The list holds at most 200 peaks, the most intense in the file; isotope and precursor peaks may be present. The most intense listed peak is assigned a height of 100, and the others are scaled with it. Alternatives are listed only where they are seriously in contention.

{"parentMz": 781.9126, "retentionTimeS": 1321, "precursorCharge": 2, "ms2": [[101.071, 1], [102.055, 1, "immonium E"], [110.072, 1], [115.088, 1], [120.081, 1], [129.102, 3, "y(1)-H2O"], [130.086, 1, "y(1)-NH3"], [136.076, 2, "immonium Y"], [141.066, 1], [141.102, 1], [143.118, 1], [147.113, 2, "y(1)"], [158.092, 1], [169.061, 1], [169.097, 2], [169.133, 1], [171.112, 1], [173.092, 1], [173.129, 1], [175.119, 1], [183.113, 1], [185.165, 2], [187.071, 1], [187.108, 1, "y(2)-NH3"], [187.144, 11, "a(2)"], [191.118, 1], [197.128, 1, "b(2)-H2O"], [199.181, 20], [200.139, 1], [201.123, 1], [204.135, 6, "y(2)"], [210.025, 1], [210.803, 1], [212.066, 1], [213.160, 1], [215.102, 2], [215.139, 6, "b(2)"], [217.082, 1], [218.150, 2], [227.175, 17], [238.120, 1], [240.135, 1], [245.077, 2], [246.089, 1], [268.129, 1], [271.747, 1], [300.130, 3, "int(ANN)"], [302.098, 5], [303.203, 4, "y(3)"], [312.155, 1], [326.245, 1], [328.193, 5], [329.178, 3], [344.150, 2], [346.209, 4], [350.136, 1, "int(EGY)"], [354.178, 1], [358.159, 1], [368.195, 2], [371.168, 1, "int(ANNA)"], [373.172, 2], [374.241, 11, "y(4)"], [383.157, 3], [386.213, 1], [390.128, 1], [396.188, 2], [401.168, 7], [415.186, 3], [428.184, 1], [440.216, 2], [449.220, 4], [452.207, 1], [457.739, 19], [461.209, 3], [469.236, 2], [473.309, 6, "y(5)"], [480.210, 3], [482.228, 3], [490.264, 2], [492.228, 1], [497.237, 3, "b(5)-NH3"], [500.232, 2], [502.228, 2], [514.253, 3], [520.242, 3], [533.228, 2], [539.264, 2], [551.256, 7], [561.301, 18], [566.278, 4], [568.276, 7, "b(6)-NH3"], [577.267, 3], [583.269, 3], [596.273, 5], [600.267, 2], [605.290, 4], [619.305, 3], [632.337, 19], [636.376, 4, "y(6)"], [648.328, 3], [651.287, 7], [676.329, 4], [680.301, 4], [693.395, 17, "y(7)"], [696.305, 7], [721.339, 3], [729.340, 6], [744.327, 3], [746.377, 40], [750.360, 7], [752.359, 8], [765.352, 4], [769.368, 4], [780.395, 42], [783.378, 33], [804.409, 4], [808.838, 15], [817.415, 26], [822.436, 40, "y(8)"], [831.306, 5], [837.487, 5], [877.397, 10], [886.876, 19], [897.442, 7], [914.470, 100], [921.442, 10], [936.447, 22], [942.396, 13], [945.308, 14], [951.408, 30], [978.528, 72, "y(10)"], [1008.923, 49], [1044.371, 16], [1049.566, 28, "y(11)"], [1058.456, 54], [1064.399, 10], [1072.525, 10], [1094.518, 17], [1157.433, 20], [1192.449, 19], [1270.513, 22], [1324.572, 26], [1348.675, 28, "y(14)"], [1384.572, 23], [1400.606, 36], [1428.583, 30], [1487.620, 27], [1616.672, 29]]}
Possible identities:
  TIANNAGVEGYVAVGK, probability 0.99
Calculated mass: 1561.8100 Da | Precursor error: +0.4 ppm | Matched intensity: 19% | Cleavages seen: 11 of 15

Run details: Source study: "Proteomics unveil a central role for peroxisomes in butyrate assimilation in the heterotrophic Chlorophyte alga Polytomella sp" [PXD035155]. The origin of the sample is Polytomella sp. SAG 198.80. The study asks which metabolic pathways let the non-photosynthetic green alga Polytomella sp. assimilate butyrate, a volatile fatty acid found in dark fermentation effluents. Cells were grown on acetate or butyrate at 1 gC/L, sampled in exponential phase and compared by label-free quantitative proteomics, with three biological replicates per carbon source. Conditions of this sample: strain: SAG 198.80; material: cells; medium: HBP medium with butyrate (1 gC/L); time: exponential growth phase. Enzymatic digestion was performed using trypsin. Acquired on Q Exactive HF.